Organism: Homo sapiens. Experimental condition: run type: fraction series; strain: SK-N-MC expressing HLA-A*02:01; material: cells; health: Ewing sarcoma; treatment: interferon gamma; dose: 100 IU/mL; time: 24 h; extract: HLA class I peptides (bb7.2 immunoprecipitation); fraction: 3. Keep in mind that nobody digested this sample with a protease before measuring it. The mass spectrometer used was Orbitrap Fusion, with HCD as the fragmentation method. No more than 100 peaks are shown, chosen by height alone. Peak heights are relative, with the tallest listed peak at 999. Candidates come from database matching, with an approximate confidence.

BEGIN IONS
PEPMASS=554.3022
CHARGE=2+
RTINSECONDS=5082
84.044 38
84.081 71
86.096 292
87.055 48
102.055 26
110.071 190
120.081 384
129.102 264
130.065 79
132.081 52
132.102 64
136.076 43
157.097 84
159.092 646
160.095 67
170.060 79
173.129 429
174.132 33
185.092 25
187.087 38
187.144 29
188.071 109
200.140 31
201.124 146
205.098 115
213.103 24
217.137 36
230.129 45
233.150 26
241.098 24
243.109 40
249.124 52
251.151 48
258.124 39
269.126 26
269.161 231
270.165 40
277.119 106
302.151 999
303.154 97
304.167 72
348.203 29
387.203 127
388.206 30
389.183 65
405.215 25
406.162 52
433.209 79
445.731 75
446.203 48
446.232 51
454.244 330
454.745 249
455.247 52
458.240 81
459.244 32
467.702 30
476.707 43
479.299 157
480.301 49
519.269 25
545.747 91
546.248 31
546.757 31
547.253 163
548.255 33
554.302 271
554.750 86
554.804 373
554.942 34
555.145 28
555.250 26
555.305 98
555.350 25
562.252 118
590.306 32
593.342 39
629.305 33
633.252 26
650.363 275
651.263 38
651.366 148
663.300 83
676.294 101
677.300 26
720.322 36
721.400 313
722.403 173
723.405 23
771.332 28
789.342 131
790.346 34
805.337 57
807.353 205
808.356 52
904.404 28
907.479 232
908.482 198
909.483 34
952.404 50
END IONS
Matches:
#1 SLWAGNPLHL - almost certain, 99%
Calculated mass: 1106.5873 Da; Cleavages seen: 7 of 9; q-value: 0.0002; From protein: Zinc finger protein 875 (ZNF875, P10072); Protein's organism: Homo sapiens; Observed mass: 1106.590 Da
Peaks accounted for: imm(L/I) at 86.096 | imm(N) at 87.055 | imm(H) at 110.071 | y1 at 132.102 | imm(W) at 159.092 | imm(W) 13C at 160.095 | a2 at 173.129 | a2 13C at 174.132 | b2 at 201.124 | internal WA-CO at 230.129 | internal AGN at 243.109 | y2-H2O at 251.151 | internal WA at 258.124 | internal GNP at 269.126 | y2 at 269.161 | y2 13C at 270.165 | internal PLH at 348.203 | b3 at 387.203 | b3 13C at 388.206 | y8-NH3²⁺ at 445.731 | y8-NH3²⁺ 13C at 446.232 | y8²⁺ at 454.244 | y8²⁺ 13C at 454.745 | y8²⁺ 13C2 at 455.247 | b4 at 458.240 | b4 13C at 459.244 | y4 at 479.299 | y4 13C at 480.301 | prec²⁺ at 554.302 | prec²⁺ 13C at 554.804 | y5 at 593.342 | b6 at 629.305 | y6 at 650.363 | y6 13C at 651.366 | y7 at 721.400 | y7 13C at 722.403 | y7 13C2 at 723.405 | y8 at 907.479 | y8 13C at 908.482 | y8 13C2 at 909.483